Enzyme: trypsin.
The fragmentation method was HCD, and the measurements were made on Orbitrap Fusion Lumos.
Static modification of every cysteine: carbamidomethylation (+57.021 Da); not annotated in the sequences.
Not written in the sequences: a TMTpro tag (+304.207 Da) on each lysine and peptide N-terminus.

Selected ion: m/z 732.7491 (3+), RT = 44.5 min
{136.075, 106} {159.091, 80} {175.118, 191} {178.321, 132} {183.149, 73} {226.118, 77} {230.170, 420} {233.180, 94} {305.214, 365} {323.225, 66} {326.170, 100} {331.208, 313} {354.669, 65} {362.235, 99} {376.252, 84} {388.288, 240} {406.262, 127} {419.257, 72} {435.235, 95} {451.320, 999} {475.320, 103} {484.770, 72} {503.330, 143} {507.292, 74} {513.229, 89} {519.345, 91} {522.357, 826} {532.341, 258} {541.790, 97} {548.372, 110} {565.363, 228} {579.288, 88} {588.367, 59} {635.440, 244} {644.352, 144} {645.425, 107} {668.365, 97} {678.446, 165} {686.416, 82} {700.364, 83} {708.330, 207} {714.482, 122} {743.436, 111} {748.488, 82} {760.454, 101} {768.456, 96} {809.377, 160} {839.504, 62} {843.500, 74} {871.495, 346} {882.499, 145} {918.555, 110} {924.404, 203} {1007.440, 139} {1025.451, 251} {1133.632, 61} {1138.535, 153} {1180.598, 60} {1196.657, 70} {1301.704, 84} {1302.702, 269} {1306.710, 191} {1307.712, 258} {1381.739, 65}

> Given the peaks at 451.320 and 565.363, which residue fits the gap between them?
The two peaks differ by 114.043; this matches asparagine (N), residue mass 114.043.

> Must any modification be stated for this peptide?
No, none to report.

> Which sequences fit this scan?
GLGPGGQPIDANHLNK
Confidence in the match: 99%

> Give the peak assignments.
305.214 = intact tag, 326.170 = int PID, 362.235 = b1, 451.320 = y1, 475.320 = b2, 532.341 = b3, 565.363 = y2, 678.446 = y3, 686.416 = b5, 743.436 = b6, 843.500 = a7, 871.495 = b7, 1196.657 = b10, 1381.739 = b12